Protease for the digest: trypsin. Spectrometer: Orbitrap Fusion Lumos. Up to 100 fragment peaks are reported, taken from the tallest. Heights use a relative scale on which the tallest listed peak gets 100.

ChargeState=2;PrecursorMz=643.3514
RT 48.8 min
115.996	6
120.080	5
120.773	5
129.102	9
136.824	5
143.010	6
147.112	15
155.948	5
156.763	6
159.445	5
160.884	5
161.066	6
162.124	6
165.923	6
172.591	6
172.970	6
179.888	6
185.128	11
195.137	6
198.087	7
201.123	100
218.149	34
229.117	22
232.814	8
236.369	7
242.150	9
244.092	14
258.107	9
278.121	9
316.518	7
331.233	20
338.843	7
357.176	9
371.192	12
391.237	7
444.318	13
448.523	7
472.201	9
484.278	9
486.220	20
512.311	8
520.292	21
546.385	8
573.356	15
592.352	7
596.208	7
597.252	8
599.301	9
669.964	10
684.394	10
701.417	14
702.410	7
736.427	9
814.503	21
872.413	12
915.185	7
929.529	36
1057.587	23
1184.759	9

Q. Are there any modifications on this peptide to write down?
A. No, there is none to report.

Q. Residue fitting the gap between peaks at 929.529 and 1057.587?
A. The match is glutamine (Q): gap 128.058, residue mass 128.059.

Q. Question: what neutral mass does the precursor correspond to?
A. 1284.688 Da, obtained as 2 × (m/z − 1.00728).

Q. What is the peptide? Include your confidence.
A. DLQDLQELIAK - 99%

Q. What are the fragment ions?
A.
y1 +K: 147.112
y2 +A: 218.149
y3 +I: 331.233
y4 +L: 444.318
y5 +E: 573.356
y6 +Q: 701.417
y7 +L: 814.503
y8 +D: 929.529
y9 +Q: 1057.587
b2 +DL: 229.117
b3 +Q: 357.176
b4 +D: 472.201
y1-H2O: 129.102
y6-NH3: 684.394
y9-H2O^2: 520.292
a2: 201.123
IA internal: 185.128
LQ internal: 242.150
QD internal: 244.092
QE internal: 258.107
LQE internal: 371.192
LQEL internal: 484.278
DLQE internal: 486.220